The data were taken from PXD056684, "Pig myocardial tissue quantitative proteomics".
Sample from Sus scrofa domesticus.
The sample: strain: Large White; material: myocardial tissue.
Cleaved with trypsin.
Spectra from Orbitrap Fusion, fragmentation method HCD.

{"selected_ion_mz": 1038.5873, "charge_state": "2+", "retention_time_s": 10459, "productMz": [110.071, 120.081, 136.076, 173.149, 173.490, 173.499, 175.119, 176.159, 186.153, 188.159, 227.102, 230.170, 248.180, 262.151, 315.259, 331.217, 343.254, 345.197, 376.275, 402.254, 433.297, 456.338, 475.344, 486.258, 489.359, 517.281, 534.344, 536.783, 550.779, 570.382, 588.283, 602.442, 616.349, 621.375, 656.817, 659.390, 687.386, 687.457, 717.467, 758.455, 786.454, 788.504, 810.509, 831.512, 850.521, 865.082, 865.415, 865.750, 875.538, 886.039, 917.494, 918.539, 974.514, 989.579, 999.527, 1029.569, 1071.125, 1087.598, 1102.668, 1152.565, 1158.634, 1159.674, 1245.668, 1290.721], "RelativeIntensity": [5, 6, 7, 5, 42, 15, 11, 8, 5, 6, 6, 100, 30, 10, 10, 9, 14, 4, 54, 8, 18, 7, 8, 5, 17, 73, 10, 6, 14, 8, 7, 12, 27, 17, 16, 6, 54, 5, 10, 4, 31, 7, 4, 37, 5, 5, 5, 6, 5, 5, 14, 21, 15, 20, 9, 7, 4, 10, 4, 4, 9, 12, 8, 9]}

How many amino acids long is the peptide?
17 residues long.

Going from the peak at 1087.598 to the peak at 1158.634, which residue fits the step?
Observed difference: 71.036. Matching residue: alanine (A). Residue mass: 71.037.

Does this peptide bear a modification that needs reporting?
Yes, report a TMT 6/10/11-plex tag on the N-terminus and a TMT 6/10/11-plex tag on K17.

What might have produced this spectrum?
[+229.1629]-TADVAVMGLASPLSTGK[+229.1629]
Estimated confidence: 99%

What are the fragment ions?
intact tag: 230.170
b1: 331.217
y1: 376.275
b2: 402.254
y2: 433.297
b3: 517.281
y3: 534.344
b4: 616.349
y4: 621.375
a5: 659.390
b5: 687.386
a6: 758.455
b6: 786.454
y6: 831.512
b7: 917.494
y7: 918.539
b8: 974.514
y8: 989.579
b9: 1087.598
y9: 1102.668
b10: 1158.634
b11: 1245.668
y11: 1290.721

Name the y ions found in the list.
y1, y2, y3, y4, y6, y7, y8, y9 and y11.

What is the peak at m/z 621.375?
At m/z 621.375 the ion is y4, which denotes the last 4 residues (STGK), charge 1+.

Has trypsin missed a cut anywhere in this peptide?
There are none.